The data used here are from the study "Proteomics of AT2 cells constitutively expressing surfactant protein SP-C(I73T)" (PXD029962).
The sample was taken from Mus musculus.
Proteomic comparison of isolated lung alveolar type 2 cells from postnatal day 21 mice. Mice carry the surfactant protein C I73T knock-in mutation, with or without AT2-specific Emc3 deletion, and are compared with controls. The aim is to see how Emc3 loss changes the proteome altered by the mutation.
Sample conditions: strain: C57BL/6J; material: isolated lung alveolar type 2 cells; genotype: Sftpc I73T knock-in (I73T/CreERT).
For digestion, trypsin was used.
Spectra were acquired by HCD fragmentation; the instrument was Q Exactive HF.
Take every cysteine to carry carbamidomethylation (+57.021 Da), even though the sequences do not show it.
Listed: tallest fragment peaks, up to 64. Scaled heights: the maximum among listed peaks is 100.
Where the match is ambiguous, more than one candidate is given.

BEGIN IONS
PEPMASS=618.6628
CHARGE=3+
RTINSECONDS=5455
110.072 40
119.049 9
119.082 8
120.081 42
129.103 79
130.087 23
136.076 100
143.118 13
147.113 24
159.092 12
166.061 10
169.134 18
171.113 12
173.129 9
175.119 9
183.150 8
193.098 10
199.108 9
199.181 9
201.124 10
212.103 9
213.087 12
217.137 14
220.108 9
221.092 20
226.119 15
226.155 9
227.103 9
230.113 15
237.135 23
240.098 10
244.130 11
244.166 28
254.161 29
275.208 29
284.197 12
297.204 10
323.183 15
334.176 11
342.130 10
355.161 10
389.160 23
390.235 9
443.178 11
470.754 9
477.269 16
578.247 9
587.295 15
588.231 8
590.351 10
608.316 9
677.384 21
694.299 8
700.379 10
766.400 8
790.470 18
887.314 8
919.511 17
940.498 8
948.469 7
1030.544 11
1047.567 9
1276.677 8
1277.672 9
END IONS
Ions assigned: {"y1 +K": 147.113, "y2 +K": 275.208, "y3 +D": 390.235, "y4 +S": 477.269, "y5 +L": 590.351, "y6 +S": 677.384, "y7 +L": 790.470, "y8 +E": 919.511, "y9 +Q": 1047.567, "y11 +TQ": 1276.677, "b2 +YG": 221.092, "b3 +I": 334.176, "y1-H2O": 129.103, "y1-NH3": 130.087, "y9-NH3": 1030.544, "a2": 193.098, "internal GIL": 284.197, "imm Y": 136.076, "y11 13C": 1277.672}
First choice: YGILMTQQELSLSDKK
Estimated confidence: secure
PTMs: none; Formula: C81H136N20O27S; Calculated monoisotopic mass: 1852.9605 Da; Precursor error: +3.3 ppm; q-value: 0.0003; Protein match: Unconventional myosin-Va (Myo5c, E9Q1F5); Protein positions: 699-714; Protein's organism: Mus musculus; Residues the ladder does not order: Y1-G2, L4-M5, T6-Q7